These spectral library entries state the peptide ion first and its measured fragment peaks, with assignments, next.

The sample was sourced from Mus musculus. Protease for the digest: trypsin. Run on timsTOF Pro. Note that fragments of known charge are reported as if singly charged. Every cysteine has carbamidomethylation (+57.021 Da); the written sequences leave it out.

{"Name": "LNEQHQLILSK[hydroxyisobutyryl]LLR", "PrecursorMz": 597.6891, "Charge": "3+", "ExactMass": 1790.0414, "m_z": [1791.052, 815.535, 702.450, 976.523, 863.438, 1774.031, 1677.966, 1563.921, 1503.855, 615.422, 948.530, 928.624, 1089.604, 1176.636, 1417.862, 1629.833, 929.614, 1061.609, 401.285, 1196.187, 1616.943, 1795.754, 835.440, 1073.589, 1688.927, 750.352, 480.250, 375.674, 931.503, 846.408, 1193.630, 845.973, 696.897, 705.452, 517.231], "relInt": [100.00, 21.70, 17.48, 17.21, 16.72, 12.17, 8.06, 7.29, 4.57, 4.39, 3.83, 3.47, 2.71, 2.60, 2.50, 2.16, 2.05, 2.03, 1.92, 1.89, 1.75, 1.67, 1.66, 1.52, 1.49, 1.49, 1.47, 1.46, 1.32, 1.30, 1.12, 1.04, 1.02, 1.02, 1.00], "ann": ["precursor", "y6", "y5", "b8", "b7", "", "y13", "y12", "b12", "y4", "a8", "y7", "b9", "b10", "y11-NH3", "", "", "a9", "y3", "", "b13", "", "a7", "", "", "b6", "b8-NH3^2+", "", "", "b7-NH3", "", "", "", "", ""]}
Confidence: 0.90